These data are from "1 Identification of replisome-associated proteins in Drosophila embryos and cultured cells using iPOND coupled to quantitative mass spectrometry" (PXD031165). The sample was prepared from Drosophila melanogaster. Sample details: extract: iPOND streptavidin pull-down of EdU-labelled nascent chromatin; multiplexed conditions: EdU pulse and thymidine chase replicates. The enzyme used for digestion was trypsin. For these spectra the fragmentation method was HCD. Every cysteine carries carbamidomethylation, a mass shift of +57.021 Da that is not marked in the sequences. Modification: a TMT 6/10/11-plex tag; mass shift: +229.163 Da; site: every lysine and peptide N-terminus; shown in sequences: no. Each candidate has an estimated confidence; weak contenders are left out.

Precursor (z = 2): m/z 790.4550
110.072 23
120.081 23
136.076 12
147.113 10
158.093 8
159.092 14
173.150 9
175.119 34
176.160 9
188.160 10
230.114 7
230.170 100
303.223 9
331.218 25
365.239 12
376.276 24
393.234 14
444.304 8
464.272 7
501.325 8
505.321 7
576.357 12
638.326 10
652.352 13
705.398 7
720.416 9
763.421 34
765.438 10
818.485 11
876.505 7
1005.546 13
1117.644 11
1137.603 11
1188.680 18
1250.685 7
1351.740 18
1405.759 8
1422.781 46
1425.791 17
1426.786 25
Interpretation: YASTITQQLGIR
How sure: 90%
Other contenders: none found
Theoretical neutral mass: 1578.8932 Da
Mass error: +1.4 ppm
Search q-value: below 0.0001
Organism: Drosophila melanogaster
Precursor neutral mass: 1578.895 Da
Ion assignments:
110.072 23 ?
120.081 23 ?
136.076 12 immonium Y
147.113 10 ?
158.093 8 y1-NH3
159.092 14 ?
173.150 9 ?
175.119 34 y1
176.160 9 ?
188.160 10 ?
230.114 7 ?
230.170 100 whole tag
303.223 9 ?
331.218 25 ?
365.239 12 a1
376.276 24 ?
393.234 14 b1
444.304 8 ?
464.272 7 b2
501.325 8 ?
505.321 7 ?
576.357 12 ?
638.326 10 ?
652.352 13 b4
705.398 7 ?
720.416 9 ?
763.421 34 ?
765.438 10 b5
818.485 11 ?
876.505 7 ?
1005.546 13 ?
1117.644 11 ?
1137.603 11 ?
1188.680 18 ?
1250.685 7 ?
1351.740 18 ?
1405.759 8 ?
1422.781 46 ?
1425.791 17 ?
1426.786 25 ?